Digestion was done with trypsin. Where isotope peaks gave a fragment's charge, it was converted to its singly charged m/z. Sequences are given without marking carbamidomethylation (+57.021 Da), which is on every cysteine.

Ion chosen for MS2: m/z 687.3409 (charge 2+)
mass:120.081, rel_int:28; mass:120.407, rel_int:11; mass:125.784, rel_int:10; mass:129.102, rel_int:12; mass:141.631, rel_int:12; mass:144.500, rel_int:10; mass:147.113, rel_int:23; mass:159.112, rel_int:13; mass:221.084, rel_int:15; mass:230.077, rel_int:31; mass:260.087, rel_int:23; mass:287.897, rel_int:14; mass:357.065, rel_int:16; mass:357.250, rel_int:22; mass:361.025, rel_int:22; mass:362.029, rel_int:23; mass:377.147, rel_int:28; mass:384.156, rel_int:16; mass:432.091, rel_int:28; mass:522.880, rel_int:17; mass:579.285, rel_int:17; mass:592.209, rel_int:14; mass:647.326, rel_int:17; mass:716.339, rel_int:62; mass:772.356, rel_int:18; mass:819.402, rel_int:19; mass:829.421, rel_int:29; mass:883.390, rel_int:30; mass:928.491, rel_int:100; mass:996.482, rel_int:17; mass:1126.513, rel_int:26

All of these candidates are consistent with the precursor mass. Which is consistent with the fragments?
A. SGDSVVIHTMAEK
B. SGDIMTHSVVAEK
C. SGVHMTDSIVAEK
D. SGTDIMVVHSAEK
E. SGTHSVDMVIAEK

Result: A, SGDSVVIHTMAEK. The number of matched b and y ions is 6 for A, 2 for B, 1 for C, 1 for D and 1 for E.

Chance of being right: 0.99
Labelled peaks:
147.11	y1
579.29	y5
716.34	y6
829.42	y7
928.49	y8
260.09	b3
129.10	y1-H2O